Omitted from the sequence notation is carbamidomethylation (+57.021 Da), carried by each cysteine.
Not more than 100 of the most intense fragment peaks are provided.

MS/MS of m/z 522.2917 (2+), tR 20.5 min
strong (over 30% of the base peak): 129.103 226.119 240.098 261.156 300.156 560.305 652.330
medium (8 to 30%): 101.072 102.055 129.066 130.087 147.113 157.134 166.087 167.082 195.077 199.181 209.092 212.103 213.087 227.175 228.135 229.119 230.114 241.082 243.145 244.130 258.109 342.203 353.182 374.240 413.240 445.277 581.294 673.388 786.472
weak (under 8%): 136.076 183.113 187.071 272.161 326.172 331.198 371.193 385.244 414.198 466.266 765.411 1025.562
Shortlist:
* QEIIDAINK (0.99)
Calculated mass: 1042.5659 Da | Share of listed intensity explained: 80% | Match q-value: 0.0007 | Residues whose order the peaks leave open: Q1-E2
Peak labels: y1 (147.113), y2 (261.156), y3 (374.240), y4 (445.277), y5 (560.305), y6 (673.388), y7 (786.472), b2 (258.109), b3 (371.193), y1-H2O (129.103), y1-NH3 (130.087), y2-H2O (243.145), y2-NH3 (244.130), b2-H2O (240.098), b2-NH3 (241.082), b3-H2O (353.182), b4-H2O (466.266), b5-H2O (581.294), b6-H2O (652.330), b7-H2O (765.411), a1 (101.072), a2 (230.114), internal DA (187.071), internal II-CO (199.181), internal II (227.175), internal IN (228.135), internal ID (229.119), internal IDA (300.156), internal IID (342.203), internal IIDA (413.240), internal DAIN (414.198), imm E (102.055)

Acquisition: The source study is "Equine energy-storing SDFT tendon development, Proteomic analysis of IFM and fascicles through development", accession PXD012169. The sample derives from Equus caballus. Sample details: material: superficial digital flexor tendon interfascicular matrix; time: 1-2 years. Proteins were proteolysed with trypsin. Mass spectrometer: Q Exactive.